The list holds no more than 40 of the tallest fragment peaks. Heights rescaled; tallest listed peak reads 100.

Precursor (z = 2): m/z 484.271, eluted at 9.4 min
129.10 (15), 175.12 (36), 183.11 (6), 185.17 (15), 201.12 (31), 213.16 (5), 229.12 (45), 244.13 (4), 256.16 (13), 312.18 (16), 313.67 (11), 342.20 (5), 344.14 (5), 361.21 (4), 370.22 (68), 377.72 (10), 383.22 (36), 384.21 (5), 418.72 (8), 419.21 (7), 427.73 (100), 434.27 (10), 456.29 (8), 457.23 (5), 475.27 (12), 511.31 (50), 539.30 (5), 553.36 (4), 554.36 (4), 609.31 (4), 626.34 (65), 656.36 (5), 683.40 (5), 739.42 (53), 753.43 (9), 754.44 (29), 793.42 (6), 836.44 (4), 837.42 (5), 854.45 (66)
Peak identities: y1 175.12; a2 201.12; b2 229.12; DK internal 244.13; y4++ 256.16; y2 312.18; y5++ 313.67; b3 342.20; DLD internal 344.14; y6-H2O++ 361.21; y6++ 370.22; y3 383.22; y7-H2O++ 418.72; y7-NH3++ 419.21; y7++ 427.73; b4 457.23; precursor-H2O++ 475.27; y4 511.31; y5 626.34; b6 656.36; y6 739.42; b7 793.42; y7-H2O 836.44; y7-NH3 837.42; y7 854.45
Candidate sequences:
- IDLDKAHR (confidence 99%)
Chemical formula: C41H70N14O13
Bond coverage: 7 of 7
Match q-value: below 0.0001
Protein: phosphoenolpyruvate carboxykinase (ATP) (SAMN02745219_01648, A0A1M6G6F9)
Order not shown by the fragments: none

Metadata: The analysed material came from Desulfofundulus sp. TPOSR. Conditions of this sample: strain: TPOSR (DSM 110707); genome: GCF_011393055.1; material: cells; treatment: lactate (20 mM) as electron donor; time: mid-exponential phase. The digestion used trypsin. Setup: Orbitrap Exploris 480, HCD.